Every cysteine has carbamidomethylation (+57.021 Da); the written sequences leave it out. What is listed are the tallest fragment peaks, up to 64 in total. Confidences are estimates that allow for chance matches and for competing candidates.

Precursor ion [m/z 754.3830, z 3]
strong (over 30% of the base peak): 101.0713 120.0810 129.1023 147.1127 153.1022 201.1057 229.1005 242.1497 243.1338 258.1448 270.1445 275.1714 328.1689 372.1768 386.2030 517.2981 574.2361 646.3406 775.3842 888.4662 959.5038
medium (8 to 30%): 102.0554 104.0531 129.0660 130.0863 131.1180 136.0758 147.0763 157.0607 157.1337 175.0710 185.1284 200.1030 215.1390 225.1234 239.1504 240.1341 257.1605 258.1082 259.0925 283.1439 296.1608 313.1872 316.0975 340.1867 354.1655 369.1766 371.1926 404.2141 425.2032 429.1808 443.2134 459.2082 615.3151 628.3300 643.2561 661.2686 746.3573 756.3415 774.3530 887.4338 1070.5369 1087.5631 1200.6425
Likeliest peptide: SSLPMVMDSIIQALEELEQK
Assignment confidence: 99%
Other candidates: none
Chemical formula: C97H165N23O34S2
Monoisotopic mass: 2260.1331 Da
Precursor error: -2.6 ppm
Matched intensity: 61%
Backbone bonds with an ion: 13 of 19
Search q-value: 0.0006
Cleavage: one end was not made by the enzyme
Stretches of unproven order: L3-V6, D8-I10
Peak identities:
ion	m/z
Q immonium	101.07
E immonium	102.06
M immonium	104.05
y1-H2O	129.10
y1-NH3	130.09
a2	147.08
y1	147.11
b2-H2O	157.06
b2	175.07
y2-H2O	257.16
y2-NH3	258.14
b3-H2O	270.14
y2	275.17
int. IQA	313.19
int. PMV	328.17
int. LEE-H2O	354.17
int. LEQ	371.19
int. LEE	372.18
y3-H2O	386.20
y3	404.21
int. ALEE	443.21
int. PMVM	459.21
y4	517.30
int. PMVMD	574.24
b6	615.32
y5-H2O	628.33
y5	646.34
int. PMVMDS	661.27
b7	746.36
y6	775.38
y7	888.47
y8	959.50
y9-NH3	1070.54
y9	1087.56
y10	1200.64

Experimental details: In terms of species, the sample is from Rattus norvegicus. The study defines the protein composition of scent marks deposited by female rats and compares it with voided urine and clitoral gland extracts to identify the tissue origin of scent proteins. Samples come from Brown Norway and Wistar Han laboratory females and from wild-caught females, and were analysed by label-free quantitative proteomics. Sample conditions: method: nanoLC-MS/MS, data-dependent acquisition, label-free. Proteins were cut into peptides with trypsin.